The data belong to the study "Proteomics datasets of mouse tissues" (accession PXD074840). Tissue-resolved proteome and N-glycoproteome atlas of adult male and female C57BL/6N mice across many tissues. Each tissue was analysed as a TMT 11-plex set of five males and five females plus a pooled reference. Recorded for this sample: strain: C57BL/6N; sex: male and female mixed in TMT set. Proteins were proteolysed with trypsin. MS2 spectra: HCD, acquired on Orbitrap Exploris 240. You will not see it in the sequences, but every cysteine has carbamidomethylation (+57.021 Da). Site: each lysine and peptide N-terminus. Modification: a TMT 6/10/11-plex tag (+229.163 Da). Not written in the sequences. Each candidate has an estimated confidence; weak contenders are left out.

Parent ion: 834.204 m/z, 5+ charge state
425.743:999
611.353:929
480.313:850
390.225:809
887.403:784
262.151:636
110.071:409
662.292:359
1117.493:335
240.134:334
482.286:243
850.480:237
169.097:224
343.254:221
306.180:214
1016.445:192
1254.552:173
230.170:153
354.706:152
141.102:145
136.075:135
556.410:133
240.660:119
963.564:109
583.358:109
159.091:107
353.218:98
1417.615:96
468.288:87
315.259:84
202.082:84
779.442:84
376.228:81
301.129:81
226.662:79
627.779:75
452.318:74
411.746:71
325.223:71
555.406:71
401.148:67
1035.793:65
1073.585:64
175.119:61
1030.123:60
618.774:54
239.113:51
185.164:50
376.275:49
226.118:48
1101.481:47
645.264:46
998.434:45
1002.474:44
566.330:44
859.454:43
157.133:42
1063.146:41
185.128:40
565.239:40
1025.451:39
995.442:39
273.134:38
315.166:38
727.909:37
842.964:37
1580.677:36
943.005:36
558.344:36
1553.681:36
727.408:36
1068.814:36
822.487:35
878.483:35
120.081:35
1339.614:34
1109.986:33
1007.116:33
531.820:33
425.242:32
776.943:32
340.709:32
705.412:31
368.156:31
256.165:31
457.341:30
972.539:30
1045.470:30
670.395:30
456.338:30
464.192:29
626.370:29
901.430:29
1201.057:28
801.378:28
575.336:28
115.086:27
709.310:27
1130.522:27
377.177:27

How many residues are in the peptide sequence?
31 residues.

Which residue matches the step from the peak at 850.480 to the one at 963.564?
The gap comes to 113.084. The residue that fits is leucine or isoleucine (L/I), residue mass 113.084.

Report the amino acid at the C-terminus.
Arginine, i.e. R.

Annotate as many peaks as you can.
110.071 is H immonium, 136.075 is Y immonium, 141.102 is internal PA-CO, 157.133 is internal AL-CO, 159.091 is W immonium, 169.097 is internal PA, 175.119 is y1, 185.128 is internal AL, 202.082 is internal SN, 226.118 is internal PQ, 230.170 is intact tag, 239.113 is internal HT, 240.134 is internal PAA, 240.660 is b2++, 256.165 is internal AAL, 262.151 is y2, 273.134 is internal NW-CO, 301.129 is internal NW, 306.180 is b3++, 315.166 is internal SNL, 315.259 is a1, 343.254 is b1, 353.218 is internal PAAL, 354.706 is b4++, 368.156 is internal HTE, 377.177 is y3, 390.225 is b5++, 401.148 is internal PGMD, 425.743 is b6++, 452.318 is a2, 464.192 is internal YNW, 480.313 is b2, 482.286 is b7++, 531.820 is b8++, 565.239 is y5, 566.330 is b9-H2O++, 575.336 is b9++, 583.358 is a3, 611.353 is b3, 618.774 is y11-H2O++, 627.779 is y11++, 645.264 is y6-NH3, 662.292 is y6, 709.310 is y12++, 779.442 is b5, 822.487 is a6, 850.480 is b6, 887.403 is y8, 963.564 is b7, 998.434 is y9-H2O, 1016.445 is y9, 1035.793 is y23+++, 1068.814 is y24+++, 1117.493 is y10, 1201.057 is y17++, 1254.552 is y11, 1417.615 is y12, 1580.677 is y13

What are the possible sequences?
IHMPAALVSNLCDDKYNWYYHTEPQPGMDSR [very high, 99%]